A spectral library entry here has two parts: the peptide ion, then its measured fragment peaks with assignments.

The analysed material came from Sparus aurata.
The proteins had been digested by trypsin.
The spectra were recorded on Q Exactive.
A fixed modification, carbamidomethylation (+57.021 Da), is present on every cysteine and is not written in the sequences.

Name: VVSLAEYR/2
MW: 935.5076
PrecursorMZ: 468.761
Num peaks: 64
70.07 20
72.08 65 imm V
74.06 7
84.04 9 imm E-H2O
84.08 11
86.10 100 imm L/I
87.06 3
88.04 7
99.06 4
101.07 7
102.06 7 imm E
104.05 5
110.07 6
120.08 7
129.07 4
129.10 11
130.09 8
131.08 9
136.08 20 imm Y
143.08 4
143.12 3
144.07 4
147.11 13
152.07 3
158.09 4 y1-NH3
159.08 6
171.15 42 a2
173.13 12 int SL-CO
175.12 13 y1
187.14 3
189.09 6
195.08 3
199.07 6
199.14 12 b2
199.18 5
201.12 8 int SL
215.14 4
217.08 3
218.15 3
229.12 3
231.10 4
232.06 7
241.08 3
244.13 5
249.09 10
249.16 7
253.09 9
270.11 4
278.15 5
321.15 3 y2-NH3
338.18 9 y2
366.18 7
390.21 3
478.27 6
487.26 15
538.26 7 y4
548.30 3
551.29 4
651.34 3 y5
659.31 5
666.32 7
718.41 3
738.37 26 y6
779.40 3
Probability: 99%

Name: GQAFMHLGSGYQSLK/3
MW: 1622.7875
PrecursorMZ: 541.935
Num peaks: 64
115.09 9
120.08 100 imm F
129.07 23
129.10 58 y1-H2O
130.06 6
130.09 26 y1-NH3
136.08 41 imm Y
141.07 11
143.12 13
147.11 44 y1
152.03 16
158.09 8 a2
169.06 33 b2-NH3
171.11 20
173.13 72
175.12 23
183.11 7
183.15 10
186.09 41 b2
187.14 8
191.12 10
197.13 7
199.18 19
200.14 13
201.12 41
203.12 11
211.14 9
215.14 11
219.11 9
223.15 8
226.12 6
235.11 38
244.16 14
251.12 16
251.15 13
260.20 9 y2
263.10 17
269.11 13
294.18 6
347.23 11 y3
348.19 10 y6(2+)
409.21 10
416.17 8 int FMH
459.22 7
476.28 18
487.21 10 int AFMH
540.32 19
545.29 20 y10(2+)
600.29 7
604.34 38
619.34 19
629.37 10
695.37 6 y6
719.86 13 y13(2+)
735.38 36
782.40 8 y7
839.42 49 y8
842.43 9
882.44 50
913.47 8
952.50 26 y9
970.49 28
982.58 9
1089.57 7 y10
Probability: 99%

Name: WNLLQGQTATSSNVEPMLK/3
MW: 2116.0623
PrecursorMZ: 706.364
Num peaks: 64
147.11 29 y1
155.08 10
159.09 28 imm W
159.11 8
169.13 9
171.11 12
173.13 8
175.12 20
183.11 8
185.16 8
187.14 10
197.13 9
201.12 20
213.09 14
227.10 8
229.12 11
235.14 15
242.15 8
244.16 11
260.20 25 y2
263.14 10
276.13 11
280.16 15
284.10 13 b2-NH3
298.17 8
300.15 8
301.13 19 b2
341.71 33
414.21 14 b3
440.21 9 int NVEP
488.29 38 y4
531.29 12
585.37 16
600.33 19
617.33 8 y5
662.33 14
682.42 100
697.35 18
747.39 21
749.36 41
796.42 37
820.89 15
829.34 9
830.44 9 y7
859.42 8
860.40 8
876.43 8
877.42 17
896.55 16
898.36 9
909.50 17
916.37 15
917.47 10 y8
973.48 10
991.45 22
1004.50 9 y9
1007.39 11
1025.40 12
1036.56 11
1062.49 20
1105.55 12 y10
1128.46 30
1209.56 18
1304.55 16
Probability: 99%